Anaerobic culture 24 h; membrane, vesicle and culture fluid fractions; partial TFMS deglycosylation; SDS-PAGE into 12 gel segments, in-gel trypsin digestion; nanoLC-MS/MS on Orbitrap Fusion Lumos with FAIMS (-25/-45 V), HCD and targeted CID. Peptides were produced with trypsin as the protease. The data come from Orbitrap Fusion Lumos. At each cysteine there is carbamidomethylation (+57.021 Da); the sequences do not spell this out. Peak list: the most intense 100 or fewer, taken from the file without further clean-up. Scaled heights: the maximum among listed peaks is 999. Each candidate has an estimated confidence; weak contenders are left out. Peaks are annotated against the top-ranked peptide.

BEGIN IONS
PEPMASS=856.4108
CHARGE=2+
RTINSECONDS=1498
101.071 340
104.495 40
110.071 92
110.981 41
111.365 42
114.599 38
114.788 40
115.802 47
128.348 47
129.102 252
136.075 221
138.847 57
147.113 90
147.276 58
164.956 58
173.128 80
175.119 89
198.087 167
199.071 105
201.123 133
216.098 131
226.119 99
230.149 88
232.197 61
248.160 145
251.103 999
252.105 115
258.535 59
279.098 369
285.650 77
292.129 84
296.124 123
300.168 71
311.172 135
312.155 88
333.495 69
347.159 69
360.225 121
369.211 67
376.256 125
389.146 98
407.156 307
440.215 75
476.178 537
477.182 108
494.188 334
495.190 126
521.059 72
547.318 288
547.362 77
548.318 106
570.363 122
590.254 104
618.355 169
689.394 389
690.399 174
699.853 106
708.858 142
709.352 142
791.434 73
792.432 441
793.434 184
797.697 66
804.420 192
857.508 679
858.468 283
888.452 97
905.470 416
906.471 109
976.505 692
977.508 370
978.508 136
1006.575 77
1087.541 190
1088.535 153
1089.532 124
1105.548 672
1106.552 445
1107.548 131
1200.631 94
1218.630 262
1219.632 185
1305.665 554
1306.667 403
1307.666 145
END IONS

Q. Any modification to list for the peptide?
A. Modifications to report: none.

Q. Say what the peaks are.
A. a2 at 251.103, y10 at 976.505, y11 at 1105.548, y13 at 1305.665, b4-H2O at 476.178, y11 iso1 at 1106.552, y9 at 905.470, y13 iso1 at 1306.667, y7 at 689.394, y10 iso1 at 977.508, b2 at 279.098, imm Q at 101.071, b4 at 494.188, b3 at 407.156, y5 at 547.318, y12 at 1218.630, y1-H2O at 129.102, imm Y at 136.075, y8 at 804.420, y11-H2O at 1087.541, y12 iso1 at 1219.632, y7 iso1 at 690.399, y6 at 618.355, int(QS-H2O) at 198.087, y11-H2O iso1 at 1088.535, y2 at 248.160, y13 iso2 at 1307.666, y14-NH3 2+ at 708.858, y10 iso2 at 978.508, int(SL) at 201.123, y11 iso2 at 1107.548, int(QS) at 216.098, b4 iso1 at 495.190, y3 at 376.256, y11-H2O iso2 at 1089.532, a2 iso1 at 252.105, y9 iso1 at 906.471, b4-H2O iso1 at 477.182, y5 iso1 at 548.318, b3-H2O at 389.146, y12-H2O at 1200.631, y1 at 147.113, y2-H2O at 230.149, int(YQ) at 292.129, int(SL-CO) at 173.128, int(GNK) at 300.168

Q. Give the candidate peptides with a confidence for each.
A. DYQSLEATDAAGNKTK, probability 0.99

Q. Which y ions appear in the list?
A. y1, y2, y3, y5, y6, y7, y8, y9, y10, y11, y12 and y13.